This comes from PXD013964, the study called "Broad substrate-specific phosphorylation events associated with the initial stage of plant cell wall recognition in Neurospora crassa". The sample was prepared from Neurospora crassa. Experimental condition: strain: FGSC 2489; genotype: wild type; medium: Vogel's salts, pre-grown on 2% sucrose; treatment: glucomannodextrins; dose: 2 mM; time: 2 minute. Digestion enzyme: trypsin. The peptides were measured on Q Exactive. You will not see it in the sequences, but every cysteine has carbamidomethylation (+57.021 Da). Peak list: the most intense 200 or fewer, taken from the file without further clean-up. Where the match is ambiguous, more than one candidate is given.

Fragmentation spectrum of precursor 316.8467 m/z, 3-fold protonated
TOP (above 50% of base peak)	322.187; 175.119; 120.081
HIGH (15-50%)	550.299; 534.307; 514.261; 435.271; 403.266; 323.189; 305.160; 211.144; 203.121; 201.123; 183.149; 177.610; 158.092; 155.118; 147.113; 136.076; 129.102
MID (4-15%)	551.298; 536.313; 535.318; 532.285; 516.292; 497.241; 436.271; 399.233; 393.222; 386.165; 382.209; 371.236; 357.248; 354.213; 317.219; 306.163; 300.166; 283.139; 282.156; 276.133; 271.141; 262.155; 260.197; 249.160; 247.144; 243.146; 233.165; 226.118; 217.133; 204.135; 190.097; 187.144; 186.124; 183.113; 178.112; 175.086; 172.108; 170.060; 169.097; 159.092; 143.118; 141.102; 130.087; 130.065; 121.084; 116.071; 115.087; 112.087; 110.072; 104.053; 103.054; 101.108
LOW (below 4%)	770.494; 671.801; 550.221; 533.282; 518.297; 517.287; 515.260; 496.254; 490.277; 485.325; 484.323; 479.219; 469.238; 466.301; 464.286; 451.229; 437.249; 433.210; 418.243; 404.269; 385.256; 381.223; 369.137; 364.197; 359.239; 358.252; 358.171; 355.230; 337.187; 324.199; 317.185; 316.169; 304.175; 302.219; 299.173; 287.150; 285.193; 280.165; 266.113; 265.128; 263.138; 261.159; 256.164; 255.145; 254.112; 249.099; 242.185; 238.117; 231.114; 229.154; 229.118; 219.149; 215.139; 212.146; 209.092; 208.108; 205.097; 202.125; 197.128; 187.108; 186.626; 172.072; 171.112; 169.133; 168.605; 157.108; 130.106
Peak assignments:
y1 +R	175.119
y2 +F	322.187
y3 +I	435.271
y4 +D	550.299
b2 +KN	243.146
b3 +G	300.166
b4 +V	399.233
b5 +D	514.261
y1-H2O	157.108
y1-NH3	158.092
y2-H2O	304.175
y2-NH3	305.160
y3-NH3	418.243
y4-H2O	532.285
b2-NH3	226.118
b3-H2O	282.156
b3-NH3	283.139
b4-H2O	381.223
b4-NH3	382.209
b5-H2O	496.254
a1	101.108
internal NG	172.072
internal DI-CO	201.123
internal DI	229.118
internal IF-CO	233.165
internal IF	261.159
internal NGV	271.141
internal NGVD	386.165
Imm-R-NH3	112.087
Imm-F	120.081
Imm-F iso1	121.084
internal DI-CO iso1	202.125
y2-NH3 iso1	306.163
y2 iso1	323.189
y3 iso1	436.271
b5 iso1	515.260
y4 iso1	551.298
Ranking:
1) KNGVDIFR [99%]
Modifications: none | Chemical formula: C42H69N13O12 | Calculated monoisotopic mass: 947.5189 Da | Error: -0.6 ppm | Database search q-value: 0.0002 | Protein's organism: Neurospora crassa | Precursor neutral mass: 947.518 Da | Stretches of unproven order: K1-N2